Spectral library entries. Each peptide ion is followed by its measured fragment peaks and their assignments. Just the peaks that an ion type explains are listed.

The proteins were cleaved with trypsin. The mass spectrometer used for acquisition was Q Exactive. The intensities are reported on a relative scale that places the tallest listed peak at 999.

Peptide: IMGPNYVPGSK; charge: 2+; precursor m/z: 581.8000
217.137 : 479 (a_2+) | 234.145 : 71 (y_2+) | 245.132 : 79 (b_2+) | 373.692 : 102 (y_7-H2O++) | 375.166 : 66 (PNY internal) | 388.218 : 999 (y_4+) | 431.225 : 81 (y_8++) | 487.288 : 121 (y_5+) |
650.348 : 118 (y_6+) | 746.384 : 384 (y_7-H2O+) | 764.388 : 89 (y_7+) | 918.467 : 210 (y_9+)
Posterior probability: 99%

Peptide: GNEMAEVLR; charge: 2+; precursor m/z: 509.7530
155.045 : 308 (b_2-NH3+) | 158.092 : 115 (y_1-NH3+) | 172.072 : 473 (b_2+) | 175.119 : 993 (y_1+) | 201.088 : 110 (AE internal) | 216.097 : 79 (NE-CO internal) | 244.092 : 76 (NE internal) | 271.176 : 115 (y_2-NH3+) |
284.087 : 385 (b_3-NH3+) | 288.202 : 156 (y_2+) | 300.156 : 63 (AEV internal) | 301.113 : 220 (b_3+) | 332.127 : 58 (EMA internal) | 387.270 : 278 (y_3+) | 498.303 : 53 (y_4-H2O+) | 516.316 : 356 (y_4+) |
587.351 : 999 (y_5+) | 718.391 : 634 (y_6+) | 829.422 : 75 (y_7-H2O+) | 847.428 : 277 (y_7+)
Posterior probability: 99%

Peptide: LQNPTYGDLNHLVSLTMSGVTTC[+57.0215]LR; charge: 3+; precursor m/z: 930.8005
175.119 : 126 (y_1+) | 199.108 : 43 (PT internal) | 212.103 : 109 (NP internal) | 225.123 : 361 (b_2-NH3+) | 242.149 : 999 (b_2+) | 243.109 : 140 (QN internal) | 339.164 : 112 (b_3-NH3+) | 356.192 : 251 (b_3+) |
365.193 : 43 (LNH internal) | 448.232 : 53 (y_3+) | 534.220 : 73 (PTYGD internal) | 549.282 : 110 (y_4+) | 650.329 : 317 (y_5+) | 749.394 : 135 (y_6+) | 806.417 : 321 (y_7+) | 893.450 : 512 (y_8+) |
1024.490 : 321 (y_9+) | 1037.522 : 51 (y_19++) | 1108.513 : 47 (y_10-NH3+) | 1119.063 : 73 (y_20++) | 1125.539 : 528 (y_10+) | 1169.579 : 73 (y_21++) | 1209.598 : 123 (y_22-NH3++) | 1218.110 : 289 (y_22++) |
1238.617 : 194 (y_11+) | 1266.616 : 83 (y_23-NH3++) | 1275.125 : 141 (y_23++) | 1307.641 : 51 (y_12-H2O+) | 1325.652 : 738 (y_12+) | 1424.722 : 539 (y_13+) | 1537.809 : 268 (y_14+) | 1674.860 : 106 (y_15+) |
1788.910 : 77 (y_16+)
Posterior probability: 99%